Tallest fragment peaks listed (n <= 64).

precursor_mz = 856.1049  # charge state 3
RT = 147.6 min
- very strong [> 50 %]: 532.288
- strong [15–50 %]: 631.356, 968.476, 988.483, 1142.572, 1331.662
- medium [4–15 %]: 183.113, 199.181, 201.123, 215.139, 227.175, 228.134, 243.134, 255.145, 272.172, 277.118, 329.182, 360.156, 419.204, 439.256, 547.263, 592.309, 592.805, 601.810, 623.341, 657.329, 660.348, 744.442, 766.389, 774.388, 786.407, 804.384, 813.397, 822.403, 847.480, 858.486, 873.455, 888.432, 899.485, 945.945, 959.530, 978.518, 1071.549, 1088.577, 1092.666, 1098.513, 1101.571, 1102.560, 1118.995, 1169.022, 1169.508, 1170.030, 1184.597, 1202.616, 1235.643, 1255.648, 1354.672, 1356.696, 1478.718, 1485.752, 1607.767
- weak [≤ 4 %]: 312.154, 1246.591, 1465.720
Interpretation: RFDGALNVDLTEFQ(+0.98)TNLVPYPR
Confidence: 99%
Mods: deamidation on Q14; Calculated monoisotopic mass: 2565.2864 Da; Share of listed intensity explained: 66%; Cleavages seen: 16 of 21; Order not shown by the fragments: R1-D3, G4-A5, P19-Y20, P21-R22
Marked peaks:
215.14,internal LT
228.13,internal LN
255.15,y2-NH3
272.17,y2
277.12,internal EF
329.18,internal TNL
419.20,b3
532.29,y4
547.26,b5
592.81,b11-H2O 2+
601.81,b11 2+
631.36,y5
657.33,b12-H2O 2+
660.35,b6
744.44,y6
774.39,b7
804.38,b14 2+
858.49,y7
873.46,b8
959.53,y8
968.48,b17 2+
988.48,b9
1071.55,y9-NH3
1088.58,y9
1101.57,b10
1184.60,b11-H2O
1202.62,b11
1235.64,y10
1331.66,b12
1465.72,y12
1478.72,b13
1607.77,b14

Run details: The sample was sourced from Homo sapiens. The sample: run type: fraction series; material: cell lysate tryptic digest; method: 2D SCX-RP UHPLC-MS/MS, long gradients; fraction: SCX 50 mM salt step. Fragmentation | HCD.